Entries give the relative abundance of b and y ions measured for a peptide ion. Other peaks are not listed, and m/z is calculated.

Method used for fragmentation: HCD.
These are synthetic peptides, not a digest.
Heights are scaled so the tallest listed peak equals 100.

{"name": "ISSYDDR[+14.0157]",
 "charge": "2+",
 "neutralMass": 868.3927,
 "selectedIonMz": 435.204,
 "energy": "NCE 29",
 "mass": [756.316, 669.284, 201.123, 582.252, 189.135, 304.162, 419.188, 291.630],
 "intensity": [100.0, 75.0, 20.0, 18.0, 17.0, 17.0, 17.0, 1.0],
 "label": ["y6", "y5", "b2", "y4", "y1", "y2", "y3", "y4(2+)"]}

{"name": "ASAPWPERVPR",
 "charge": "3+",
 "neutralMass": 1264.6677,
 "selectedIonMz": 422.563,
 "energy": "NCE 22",
 "mass": [518.788, 554.307, 597.823, 159.076, 328.696, 470.262, 377.222, 175.119],
 "intensity": [100.0, 100.0, 26.0, 17.0, 10.0, 9.0, 7.0, 6.0],
 "label": ["y8(2+)", "y9(2+)", "y10(2+)", "b2", "y5(2+)", "y7(2+)", "y6(2+)", "y1"]}

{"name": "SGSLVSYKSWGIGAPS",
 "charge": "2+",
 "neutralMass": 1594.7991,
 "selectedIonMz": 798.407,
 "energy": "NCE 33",
 "mass": [203.103, 232.093, 345.177, 444.245, 1152.568, 274.140, 822.436, 531.277, 909.468, 1393.711, 145.061, 1065.536],
 "intensity": [100.0, 9.0, 7.0, 5.0, 4.0, 3.0, 3.0, 2.0, 2.0, 2.0, 1.0, 1.0],
 "label": ["y2", "b3", "b4", "y5", "y11", "y3", "b8", "b6", "b9", "b14", "b2", "y10"]}

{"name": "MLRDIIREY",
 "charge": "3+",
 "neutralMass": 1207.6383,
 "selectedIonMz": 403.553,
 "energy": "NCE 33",
 "mass": [539.306, 580.309, 467.225, 482.764, 516.260, 808.420, 693.393, 401.233, 258.634, 629.344, 182.081, 449.768],
 "intensity": [100.0, 22.0, 17.0, 16.0, 14.0, 9.0, 7.0, 6.0, 4.0, 4.0, 3.0, 2.0],
 "label": ["y8(2+)", "y4", "y3", "y7(2+)", "b4", "y6", "y5", "b3", "b4(2+)", "b5", "y1", "b7(2+)"]}

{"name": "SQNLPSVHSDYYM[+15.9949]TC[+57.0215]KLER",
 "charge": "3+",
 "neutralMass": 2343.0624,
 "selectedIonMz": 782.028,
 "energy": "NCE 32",
 "mass": [951.430, 216.098, 330.141, 809.853, 1065.496, 443.225, 1064.993, 175.119, 1007.972, 902.903, 1481.640, 806.419, 705.371, 417.246, 741.324, 1279.581, 545.341, 859.387, 304.162, 1394.608, 640.294, 1618.699],
 "intensity": [100.0, 82.0, 63.0, 23.0, 20.0, 14.0, 14.0, 10.0, 10.0, 9.0, 8.0, 7.0, 6.0, 5.0, 5.0, 5.0, 4.0, 4.0, 3.0, 3.0, 2.0, 1.0],
 "label": ["y15(2+)", "b2", "b3", "y12(2+)", "b10", "b4", "y17(2+)", "y1", "y16(2+)", "y14(2+)", "y11", "y6", "y5", "y3", "y11(2+)", "y9", "y4", "y13(2+)", "y2", "y10", "y9(2+)", "y12"]}

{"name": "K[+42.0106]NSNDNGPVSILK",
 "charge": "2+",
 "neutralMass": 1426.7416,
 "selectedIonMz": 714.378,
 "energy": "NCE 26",
 "mass": [1143.600, 285.156, 460.313, 713.456, 260.197, 1056.568, 1257.643, 827.499, 942.525, 147.113, 373.281, 656.434, 372.188, 601.258, 715.301, 486.231],
 "intensity": [100.0, 67.0, 49.0, 36.0, 35.0, 35.0, 35.0, 34.0, 30.0, 27.0, 17.0, 16.0, 15.0, 7.0, 6.0, 4.0],
 "label": ["y11", "b2", "y4", "y7", "y2", "y10", "y12", "y8", "y9", "y1", "y3", "y6", "b3", "b5", "b6", "b4"]}

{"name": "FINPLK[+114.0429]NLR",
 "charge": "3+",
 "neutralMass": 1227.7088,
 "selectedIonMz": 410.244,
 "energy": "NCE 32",
 "mass": [427.764, 644.384, 402.246, 854.521, 757.468, 375.203, 261.160, 175.119, 288.203, 379.238, 472.255, 484.785, 322.696, 585.340, 968.564],
 "intensity": [100.0, 71.0, 65.0, 34.0, 33.0, 25.0, 23.0, 20.0, 15.0, 7.0, 7.0, 5.0, 3.0, 1.0, 1.0],
 "label": ["y6(2+)", "y4", "y3", "y6", "y5", "b3", "b2", "y1", "y2", "y5(2+)", "b4", "y7(2+)", "y4(2+)", "b5", "y7"]}